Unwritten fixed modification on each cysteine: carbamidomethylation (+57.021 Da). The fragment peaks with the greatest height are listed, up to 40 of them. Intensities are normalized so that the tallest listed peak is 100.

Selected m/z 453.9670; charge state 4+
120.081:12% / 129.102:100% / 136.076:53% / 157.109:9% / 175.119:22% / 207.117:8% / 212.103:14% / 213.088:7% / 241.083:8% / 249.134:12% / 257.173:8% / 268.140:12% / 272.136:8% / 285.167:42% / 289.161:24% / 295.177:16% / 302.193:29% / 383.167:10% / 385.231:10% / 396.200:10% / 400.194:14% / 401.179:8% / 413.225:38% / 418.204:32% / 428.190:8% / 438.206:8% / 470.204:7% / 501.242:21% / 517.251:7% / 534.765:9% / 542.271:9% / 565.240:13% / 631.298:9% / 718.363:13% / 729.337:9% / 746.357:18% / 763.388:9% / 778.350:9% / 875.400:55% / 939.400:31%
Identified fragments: {"175.119": "y(1)+ +R", "289.161": "y(2)+ +N", "418.204": "y(3)+ +E", "565.240": "y(4)+ +M[Oxidation]", "939.400": "y(7)+ +PNY", "470.204": "y(7)++", "285.167": "b(2)+ +RQ", "413.225": "b(3)+ +Q", "207.117": "b(3)++", "542.271": "b(4)+ +E", "746.357": "b(6)+ +GF", "157.109": "y(1)-H2O+", "272.136": "y(2)-NH3+", "400.194": "y(3)-H2O+", "401.179": "y(3)-NH3+", "501.242": "y(4)-CH4SO+", "778.350": "y(6)-CH4SO+", "875.400": "y(7)-CH4SO+", "438.206": "y(7)-CH4SO++", "268.140": "b(2)-NH3+", "396.200": "b(3)-NH3+", "729.337": "b(6)-NH3+", "534.765": "b(9)-NH3++", "257.173": "a(2)+", "385.231": "a(3)+", "718.363": "a(6)+", "212.103": "PN internal", "120.081": "immonium F", "136.076": "immonium Y"}
Best hit: RQQEGFKPNYM[Oxidation]ENR
Certainty: 99%
Competing matches: none in contention
Modifications: oxidation on M11 | Chemical formula: C76H117N25O25S | Monoisotopic mass: 1811.8373 Da | Precursor error: +0.9 ppm | Backbone bonds with an ion: 9 of 13 | Protein match: Paraspeckle component 1 (PSPC1, Q8WXF1) | Protein positions: 374-387 | Precursor neutral mass: 1811.839 Da | Residues whose order the peaks leave open: R1-Q2, G5-F6, P8-Y10

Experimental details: Source organism: Homo sapiens. Recorded for this sample: clinical group: histologically normal; time: fetal; material: ovary; extract: basic reversed-phase peptide fractionation; method: basic reversed-phase fractionation, LTQ Orbitrap Elite; fraction: 17. Protease: trypsin. Fragmentation was done with HCD.